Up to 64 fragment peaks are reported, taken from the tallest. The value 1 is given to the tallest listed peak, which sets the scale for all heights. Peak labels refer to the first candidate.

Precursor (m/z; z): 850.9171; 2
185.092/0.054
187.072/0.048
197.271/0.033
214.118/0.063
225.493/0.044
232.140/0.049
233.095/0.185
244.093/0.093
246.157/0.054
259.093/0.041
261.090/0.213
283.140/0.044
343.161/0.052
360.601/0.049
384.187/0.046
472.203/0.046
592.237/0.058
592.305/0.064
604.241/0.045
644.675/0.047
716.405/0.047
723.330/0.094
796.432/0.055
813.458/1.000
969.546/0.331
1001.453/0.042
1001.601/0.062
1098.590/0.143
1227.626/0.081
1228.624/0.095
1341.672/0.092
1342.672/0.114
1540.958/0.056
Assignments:
* 813.458 = y8
* 969.546 = y10
* 261.090 = b2
* 233.095 = a2
* 1098.590 = y11
* 1342.672 = y13 isotope
* 1228.624 = y12 isotope
* 244.093 = internal-NE
* 1341.672 = y13
* 1227.626 = y12
* 214.118 = internal-VN
* 796.432 = y8-NH3
* 246.157 = y2
* 343.161 = internal-VNE
* 187.072 = internal-EG
* 716.405 = y7
* 472.203 = internal-VNEE
* 384.187 = internal-PANT
* 283.140 = internal-PAN
* 259.093 = internal-EE
Peptide: EMVNEEGVPANTALAR
How sure: confident
Chemical formula: C70H117N21O26S | Precursor error: -0.2 ppm | Explained intensity: 80% | Cleavages seen: 8 of 15 | From protein: Penicillin-binding protein 1 (ponA, Q8KFZ4) | Location: 340-355 | Species: Chlorobaculum tepidum | Observed mass: 1699.820 Da

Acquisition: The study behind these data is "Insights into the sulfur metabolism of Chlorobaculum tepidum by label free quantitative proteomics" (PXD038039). Taxonomy: Chlorobaculum tepidum TLS. Protein digestion was performed with trypsin. The method of fragmentation was HCD.